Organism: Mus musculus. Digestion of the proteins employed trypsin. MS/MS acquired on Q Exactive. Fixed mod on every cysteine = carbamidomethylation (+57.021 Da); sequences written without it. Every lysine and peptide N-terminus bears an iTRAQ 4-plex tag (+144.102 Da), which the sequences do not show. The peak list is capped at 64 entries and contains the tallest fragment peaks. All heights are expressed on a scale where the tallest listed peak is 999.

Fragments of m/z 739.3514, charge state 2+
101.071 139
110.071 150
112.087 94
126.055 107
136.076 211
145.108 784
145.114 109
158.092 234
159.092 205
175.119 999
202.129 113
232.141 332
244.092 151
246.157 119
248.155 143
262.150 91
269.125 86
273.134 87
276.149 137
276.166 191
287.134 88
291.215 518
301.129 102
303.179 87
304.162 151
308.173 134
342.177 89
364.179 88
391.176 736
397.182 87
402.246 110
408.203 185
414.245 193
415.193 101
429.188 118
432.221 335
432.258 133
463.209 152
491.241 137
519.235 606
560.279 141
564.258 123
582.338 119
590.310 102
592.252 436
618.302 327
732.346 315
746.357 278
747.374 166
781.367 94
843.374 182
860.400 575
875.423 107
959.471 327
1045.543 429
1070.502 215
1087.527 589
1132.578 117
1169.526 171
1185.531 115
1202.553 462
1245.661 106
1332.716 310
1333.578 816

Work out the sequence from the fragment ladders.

Precursor m/z 739.3514, charge 2+, neutral mass 1476.688 Da.

y ions, from the C-terminus, starting at water plus a proton (19.018):
y1 175.119: +156.101 = R
y2 304.162: +129.043 = E
y3 432.221: +128.059 = Q
y4 560.279: +128.058 = Q
y5 746.357: +186.078 = W
y6 860.400: +114.043 = N
y7 959.471: +99.071 = V
y8 1087.527: +128.056 = Q
y9 1202.553: +115.026 = D
MH+ exceeds the last y ion by 275.14, corresponding to M with the terminal +144.10

b series, read from the N-terminus, beginning at a proton (1.007):
b1 276.149: +275.142 = M with the terminal +144.10
b2 391.176: +115.027 = D
b3 519.235: +128.059 = Q
b4 618.302: +99.067 = V
b5 732.346: +114.044 = N

The peptide assignment is MDQVNWQQER, for which the calculated mass is 1476.690 Da.

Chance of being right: 0.99
Peak labels: 175.12 = y1, 304.16 = y2, 432.22 = y3, 560.28 = y4, 746.36 = y5, 860.40 = y6, 959.47 = y7, 1087.53 = y8, 1202.55 = y9, 276.15 = b1, 391.18 = b2, 519.24 = b3, 618.30 = b4, 732.35 = b5, 158.09 = y1-NH3, 287.13 = y2-NH3, 415.19 = y3-NH3, 843.37 = y6-NH3, 1070.50 = y8-NH3, 1185.53 = y9-NH3, 248.16 = a1, 491.24 = a3, 590.31 = a4, 244.09 = int. DQ, 273.13 = int. NW-CO, 301.13 = int. NW, 342.18 = int. QVN, 429.19 = int. NWQ, 101.07 = Imm-Q, 112.09 = Imm-R-NH3, 159.09 = Imm-W, 145.11 = tag ion